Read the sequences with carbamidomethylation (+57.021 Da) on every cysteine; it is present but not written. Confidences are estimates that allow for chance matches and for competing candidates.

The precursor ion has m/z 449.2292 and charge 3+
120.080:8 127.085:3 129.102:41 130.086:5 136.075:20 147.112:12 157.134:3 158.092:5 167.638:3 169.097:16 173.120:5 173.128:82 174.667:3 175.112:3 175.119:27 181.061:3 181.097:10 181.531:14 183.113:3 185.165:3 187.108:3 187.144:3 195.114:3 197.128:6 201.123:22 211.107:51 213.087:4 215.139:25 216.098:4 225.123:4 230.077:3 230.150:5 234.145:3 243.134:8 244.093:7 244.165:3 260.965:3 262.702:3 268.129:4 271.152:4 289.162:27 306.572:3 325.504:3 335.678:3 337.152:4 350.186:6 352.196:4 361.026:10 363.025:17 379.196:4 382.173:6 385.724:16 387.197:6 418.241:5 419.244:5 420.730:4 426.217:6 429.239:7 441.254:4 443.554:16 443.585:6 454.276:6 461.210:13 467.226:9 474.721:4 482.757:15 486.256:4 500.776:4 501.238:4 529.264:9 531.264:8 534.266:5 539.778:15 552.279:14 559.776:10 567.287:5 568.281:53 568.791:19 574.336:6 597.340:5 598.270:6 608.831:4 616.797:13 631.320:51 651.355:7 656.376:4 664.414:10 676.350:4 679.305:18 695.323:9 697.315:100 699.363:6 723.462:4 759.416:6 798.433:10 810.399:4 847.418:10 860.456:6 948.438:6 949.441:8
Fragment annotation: 175.119 [y1+]; 387.197 [y3+]; 534.266 [y4+]; 631.320 [y5+]; 759.416 [y6+]; 860.456 [y7+]; 552.279 [y9++]; 616.797 [y10++]; 243.134 [b2+]; 158.092 [y1-NH3+]; 486.256 [y8-NH3++]; 225.123 [b2-H2O+]; 215.139 [a2+]; 443.554 [precursor-NH3+++]; 120.080 [F immonium]
Call: LEDQTKPFPDR 99%
Molecular formula: C59H92N16O20
Calculated mass: 1344.6674 Da
Matched intensity: 18%
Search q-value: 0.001
Organism: Homo sapiens
Observed mass: 1344.666 Da
Order taken from the database: D3-Q4, P9-D10

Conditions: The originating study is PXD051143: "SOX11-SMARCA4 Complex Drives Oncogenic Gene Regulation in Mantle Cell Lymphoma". The sample originates from Homo sapiens. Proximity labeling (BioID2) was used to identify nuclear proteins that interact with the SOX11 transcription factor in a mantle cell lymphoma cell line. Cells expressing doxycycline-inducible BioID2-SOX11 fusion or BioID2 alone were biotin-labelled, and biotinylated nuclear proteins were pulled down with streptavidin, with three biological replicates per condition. The sample: strain: JVM2; material: nuclear protein extract; genotype: BioID2-SOX11 fusion; treatment: doxycycline 0.1 ug/mL and biotin 50 uM; time: 24 h; extract: streptavidin pull-down of biotinylated proteins. Proteins were digested with trypsin. Peptides were fragmented with HCD and the spectra were recorded on Orbitrap Fusion Lumos.